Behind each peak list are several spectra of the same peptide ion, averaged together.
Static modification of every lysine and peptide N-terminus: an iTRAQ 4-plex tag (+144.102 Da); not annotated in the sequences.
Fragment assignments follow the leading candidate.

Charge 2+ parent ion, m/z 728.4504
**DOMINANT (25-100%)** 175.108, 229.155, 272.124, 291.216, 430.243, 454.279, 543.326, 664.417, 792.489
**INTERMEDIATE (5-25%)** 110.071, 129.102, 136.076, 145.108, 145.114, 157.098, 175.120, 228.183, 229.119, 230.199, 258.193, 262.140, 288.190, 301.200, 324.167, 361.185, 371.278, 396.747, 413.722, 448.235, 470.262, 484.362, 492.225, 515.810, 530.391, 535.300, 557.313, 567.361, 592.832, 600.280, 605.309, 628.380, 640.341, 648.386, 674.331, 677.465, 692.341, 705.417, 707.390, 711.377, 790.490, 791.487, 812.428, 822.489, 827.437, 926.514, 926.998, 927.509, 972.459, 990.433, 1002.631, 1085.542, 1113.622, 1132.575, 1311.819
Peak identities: 291.216 y1 +K, 454.279 y2 +Y, 567.361 y3 +L, 664.417 y4 +P, 926.514 y6 +FD, 258.193 b1 +I, 530.391 b2 +K, 677.465 b3 +F, 792.489 b4 +D, 396.747 b4++, 1002.631 b6 +PL, 230.199 a1, 535.300 internal KFD, 136.076 immonium Y, 145.108 intact tag
Sequence: IKFDPLYK
Assignment confidence: secure
PTMs: only the fixed ones
Calculated mass: 1454.8863 Da
Share of listed intensity explained: 40%
Order not shown by the fragments: none

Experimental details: Biological source: Plasmodium falciparum. MS/MS fragmentation: HCD.